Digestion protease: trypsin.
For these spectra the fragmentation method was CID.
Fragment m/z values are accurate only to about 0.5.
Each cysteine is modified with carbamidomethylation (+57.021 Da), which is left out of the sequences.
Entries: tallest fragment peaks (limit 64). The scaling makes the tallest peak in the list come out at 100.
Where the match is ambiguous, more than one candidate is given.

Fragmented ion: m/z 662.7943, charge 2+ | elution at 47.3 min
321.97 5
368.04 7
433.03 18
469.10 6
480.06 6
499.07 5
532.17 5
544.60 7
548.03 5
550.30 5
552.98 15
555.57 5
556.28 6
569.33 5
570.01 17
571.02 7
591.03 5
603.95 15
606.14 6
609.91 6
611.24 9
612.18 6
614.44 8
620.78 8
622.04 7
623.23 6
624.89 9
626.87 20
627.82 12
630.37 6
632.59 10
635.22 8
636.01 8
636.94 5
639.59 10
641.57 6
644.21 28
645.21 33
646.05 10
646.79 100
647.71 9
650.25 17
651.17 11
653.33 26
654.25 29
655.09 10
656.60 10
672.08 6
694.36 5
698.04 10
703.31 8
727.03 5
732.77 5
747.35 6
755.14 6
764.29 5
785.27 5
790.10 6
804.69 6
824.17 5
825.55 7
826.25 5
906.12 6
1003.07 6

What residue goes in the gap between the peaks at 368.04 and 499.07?
Spacing 131.03 -> methionine (M), residue mass 131.04.

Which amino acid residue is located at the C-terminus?
R = arginine.

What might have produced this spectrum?
GYFMQQTM[Oxidation]FR (confident)

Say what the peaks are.
321.97: y2 | 469.10: y3 | 570.01: y4 | 698.04: y5 | 826.25: y6 | 368.04: b3 | 499.07: b4 | 626.87: b5 | 755.14: b6 | 1003.07: b8 | 552.98: y4-NH3 or y8++ | 571.02: y4 13C

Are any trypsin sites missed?
None.

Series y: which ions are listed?
y2, y3, y4, y5 and y6.